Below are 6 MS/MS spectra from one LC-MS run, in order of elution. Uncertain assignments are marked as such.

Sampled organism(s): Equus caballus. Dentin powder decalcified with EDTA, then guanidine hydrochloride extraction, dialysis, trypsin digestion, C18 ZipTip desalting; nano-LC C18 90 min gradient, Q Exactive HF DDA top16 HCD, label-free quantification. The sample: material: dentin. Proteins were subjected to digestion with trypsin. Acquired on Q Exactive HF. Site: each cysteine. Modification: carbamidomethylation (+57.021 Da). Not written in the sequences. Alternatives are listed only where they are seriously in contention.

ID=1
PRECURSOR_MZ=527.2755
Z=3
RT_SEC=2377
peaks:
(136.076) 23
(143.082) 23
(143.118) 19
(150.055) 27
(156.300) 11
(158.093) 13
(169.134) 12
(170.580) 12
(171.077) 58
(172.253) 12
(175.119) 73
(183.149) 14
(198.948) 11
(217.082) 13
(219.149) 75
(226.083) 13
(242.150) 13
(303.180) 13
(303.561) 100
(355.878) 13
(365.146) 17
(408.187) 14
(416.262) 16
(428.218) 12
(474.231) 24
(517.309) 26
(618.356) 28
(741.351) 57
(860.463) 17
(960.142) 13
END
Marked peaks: 158.093 is y1-17 | 175.119 is y1 | 219.149 is a2 | 303.180 is y2 | 416.262 is y3 | 474.231 is b5-18 | 517.309 is y4 | 618.356 is y5 | 860.463 is y7
Assignment: FVGTSEVNQTTLQR, probability 0.90
Mods: none; Elemental formula: C67H110N20O24; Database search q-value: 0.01; Protein's organism: Equus caballus; Measured neutral mass: 1578.805 Da

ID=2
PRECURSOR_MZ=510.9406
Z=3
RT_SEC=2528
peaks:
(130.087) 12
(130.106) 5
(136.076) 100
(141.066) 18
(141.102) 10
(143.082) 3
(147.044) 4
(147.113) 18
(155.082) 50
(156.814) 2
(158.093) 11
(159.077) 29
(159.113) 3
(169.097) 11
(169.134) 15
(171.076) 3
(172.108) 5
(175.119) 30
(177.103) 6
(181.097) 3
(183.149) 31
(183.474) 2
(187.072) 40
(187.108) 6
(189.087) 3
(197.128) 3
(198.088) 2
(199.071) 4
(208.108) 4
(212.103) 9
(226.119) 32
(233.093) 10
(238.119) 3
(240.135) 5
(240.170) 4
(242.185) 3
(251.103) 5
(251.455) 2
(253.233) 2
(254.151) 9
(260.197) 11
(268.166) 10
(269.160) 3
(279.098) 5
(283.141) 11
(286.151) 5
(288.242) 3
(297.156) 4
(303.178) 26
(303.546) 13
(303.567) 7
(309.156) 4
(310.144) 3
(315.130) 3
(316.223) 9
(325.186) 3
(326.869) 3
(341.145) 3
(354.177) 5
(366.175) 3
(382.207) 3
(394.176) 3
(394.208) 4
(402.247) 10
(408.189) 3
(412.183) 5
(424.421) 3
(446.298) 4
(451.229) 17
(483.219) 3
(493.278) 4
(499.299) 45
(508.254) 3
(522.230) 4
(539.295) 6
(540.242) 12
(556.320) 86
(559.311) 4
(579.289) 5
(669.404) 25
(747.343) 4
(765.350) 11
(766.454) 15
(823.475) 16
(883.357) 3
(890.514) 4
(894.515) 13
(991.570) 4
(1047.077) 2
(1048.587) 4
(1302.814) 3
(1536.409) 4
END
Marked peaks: 141.102 is internal-PA-28 | 155.082 is internal-GP | 158.093 is y1-17 | 159.077 is a2 | 169.097 is internal-PA | 169.134 is internal-PV-28 | 175.119 is y1 | 187.072 is b2 | 197.128 is internal-PV | 226.119 is internal-AGP | 254.151 is internal-GPV | 268.166 is internal-GPI | 283.141 is internal-GPAG | 286.151 is y3-17 | 297.156 is internal-AGPA | 303.178 is y3 | 315.130 is b4 | 325.186 is internal-GPIG | 394.176 is b5-18 | 394.208 is internal-PAGPA | 402.247 is y4 | 412.183 is b5 | 451.229 is internal-PAGPAG | 483.219 is b6 | 493.278 is internal-PAGPIG | 499.299 is y5 | 522.230 is b7-18 | 539.295 is y6-17 | 540.242 is b7 | 556.320 is y6 | 669.404 is y7 | 747.343 is b10-18 | 765.350 is b10 | 766.454 is y8 | 823.475 is y9 | 894.515 is y10 | 991.570 is y11 | 1048.587 is y12
Assignment: GEAGPAGPAGPIGPVGAR, probability 0.99
Mods: none; Elemental formula: C66H107N21O21; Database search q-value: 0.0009; Protein's organism: Equus caballus; Measured neutral mass: 1529.800 Da

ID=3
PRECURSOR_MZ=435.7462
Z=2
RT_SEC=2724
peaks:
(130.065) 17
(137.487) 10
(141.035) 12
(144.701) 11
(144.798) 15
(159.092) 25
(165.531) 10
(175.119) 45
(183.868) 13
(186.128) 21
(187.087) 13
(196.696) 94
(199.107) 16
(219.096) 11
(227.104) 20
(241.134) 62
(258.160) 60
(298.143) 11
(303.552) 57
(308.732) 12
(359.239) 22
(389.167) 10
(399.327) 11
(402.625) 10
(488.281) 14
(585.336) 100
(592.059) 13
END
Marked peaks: 159.092 is Imm-W | 175.119 is y1 | 258.160 is a2 | 359.239 is y3 | 488.281 is y4 | 585.336 is y5
Assignment: WVPELAR, probability 0.80
Measured neutral mass: 869.478 Da

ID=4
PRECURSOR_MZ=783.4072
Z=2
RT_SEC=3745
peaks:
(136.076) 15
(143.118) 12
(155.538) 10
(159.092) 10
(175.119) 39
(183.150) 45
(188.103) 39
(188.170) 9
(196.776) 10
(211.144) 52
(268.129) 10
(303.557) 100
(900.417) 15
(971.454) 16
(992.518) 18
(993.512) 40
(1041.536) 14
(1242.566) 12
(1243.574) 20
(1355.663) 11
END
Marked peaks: 136.076 is Imm-Y | 175.119 is y1 | 183.150 is a2 | 211.144 is b2 | 900.417 is y7 | 971.454 is y8 | 1041.536 is b10-17 | 1242.566 is y11 | 1355.663 is y12
Assignment: LPIGDVATQYFADR, probability 0.90
Mods: none; Elemental formula: C71H108N18O22; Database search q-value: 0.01; Measured neutral mass: 1564.800 Da

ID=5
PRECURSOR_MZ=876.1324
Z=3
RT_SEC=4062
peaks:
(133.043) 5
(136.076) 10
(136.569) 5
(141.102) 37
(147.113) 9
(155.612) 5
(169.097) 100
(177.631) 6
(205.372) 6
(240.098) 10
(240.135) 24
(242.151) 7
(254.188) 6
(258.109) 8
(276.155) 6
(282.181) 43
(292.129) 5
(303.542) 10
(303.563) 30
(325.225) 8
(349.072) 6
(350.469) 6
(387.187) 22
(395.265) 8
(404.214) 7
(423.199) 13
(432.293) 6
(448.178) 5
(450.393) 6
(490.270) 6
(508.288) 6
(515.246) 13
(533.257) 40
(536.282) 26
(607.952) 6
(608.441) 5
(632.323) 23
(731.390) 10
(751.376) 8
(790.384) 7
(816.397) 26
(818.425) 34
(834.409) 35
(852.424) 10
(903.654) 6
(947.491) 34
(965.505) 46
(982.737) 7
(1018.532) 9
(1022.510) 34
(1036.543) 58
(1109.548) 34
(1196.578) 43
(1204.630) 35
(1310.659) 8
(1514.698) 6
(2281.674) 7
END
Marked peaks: 141.102 is internal-AP-28 | 147.113 is y1 | 169.097 is internal-AP | 240.098 is internal-EQ-18 | 240.135 is internal-APA | 258.109 is internal-EQ | 276.155 is y2 | 282.181 is internal-IAP | 292.129 is internal-SGF | 387.187 is y3-17 | 395.265 is internal-PALI | 404.214 is y3 | 423.199 is b4 | 508.288 is a5 | 515.246 is y4-18 | 533.257 is y4 | 536.282 is b5 | 632.323 is y5 | 731.390 is y6 | 751.376 is b7 | 818.425 is y7 | 834.409 is b8-18 | 852.424 is b8 | 947.491 is b9-18 | 965.505 is b9 | 1018.532 is b10-18 | 1022.510 is y9 | 1036.543 is b10 | 1109.548 is y10 | 1196.578 is y11 | 1204.630 is b12
Assignment: AVDHINTTIAPALISSGFSVVEQEK, probability 0.98
Mods: none; Elemental formula: C116H188N30O39; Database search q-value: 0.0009; Protein's organism: Equus caballus; Measured neutral mass: 2625.375 Da

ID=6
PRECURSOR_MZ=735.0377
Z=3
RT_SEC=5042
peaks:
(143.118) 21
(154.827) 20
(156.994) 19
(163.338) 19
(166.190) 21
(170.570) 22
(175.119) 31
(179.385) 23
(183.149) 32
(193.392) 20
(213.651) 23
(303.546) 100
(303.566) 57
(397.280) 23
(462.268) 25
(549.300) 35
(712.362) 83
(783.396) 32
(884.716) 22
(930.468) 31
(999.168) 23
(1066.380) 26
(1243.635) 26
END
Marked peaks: 175.119 is y1 | 462.268 is y4 | 549.300 is y5 | 712.362 is y6 | 783.396 is y7 | 930.468 is y8
Assignment: AEPLYELVTAADFAYSSTVR, probability 0.90
Mods: none; Elemental formula: C100H151N23O33; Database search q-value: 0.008; Protein's organism: Equus caballus; Measured neutral mass: 2202.091 Da